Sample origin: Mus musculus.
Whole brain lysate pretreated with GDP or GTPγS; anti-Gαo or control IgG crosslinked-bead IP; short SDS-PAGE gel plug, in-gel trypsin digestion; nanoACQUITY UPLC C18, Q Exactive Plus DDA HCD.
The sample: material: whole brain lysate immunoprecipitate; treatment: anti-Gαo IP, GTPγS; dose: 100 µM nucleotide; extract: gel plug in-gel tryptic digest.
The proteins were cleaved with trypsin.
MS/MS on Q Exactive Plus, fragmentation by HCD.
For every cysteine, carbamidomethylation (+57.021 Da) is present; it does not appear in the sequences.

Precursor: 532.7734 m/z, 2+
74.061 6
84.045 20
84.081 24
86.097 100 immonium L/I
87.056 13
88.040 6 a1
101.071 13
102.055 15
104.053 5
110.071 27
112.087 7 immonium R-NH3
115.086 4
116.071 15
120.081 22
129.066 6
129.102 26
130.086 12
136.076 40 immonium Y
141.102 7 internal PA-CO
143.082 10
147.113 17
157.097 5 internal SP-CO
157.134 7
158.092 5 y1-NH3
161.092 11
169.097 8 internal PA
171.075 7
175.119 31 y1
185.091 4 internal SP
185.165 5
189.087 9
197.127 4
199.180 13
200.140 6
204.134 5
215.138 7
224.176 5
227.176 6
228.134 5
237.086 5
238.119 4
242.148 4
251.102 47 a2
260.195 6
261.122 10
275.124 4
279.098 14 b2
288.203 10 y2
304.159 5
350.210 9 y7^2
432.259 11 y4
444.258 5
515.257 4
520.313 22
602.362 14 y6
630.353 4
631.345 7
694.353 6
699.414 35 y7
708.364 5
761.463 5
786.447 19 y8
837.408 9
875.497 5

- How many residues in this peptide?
  Residues: 10.

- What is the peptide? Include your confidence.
  DYSPAVSGLR
ID confidence: confident
Other possibilities: none

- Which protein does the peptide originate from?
  Microtubule-associated serine/threonine-protein kinase 1 (Mast1, Q9R1L5), residues 958 to 967.

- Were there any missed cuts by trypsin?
  Zero.

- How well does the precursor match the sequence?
  The calculated m/z comes out at 532.7722, for an error of +2.3 ppm.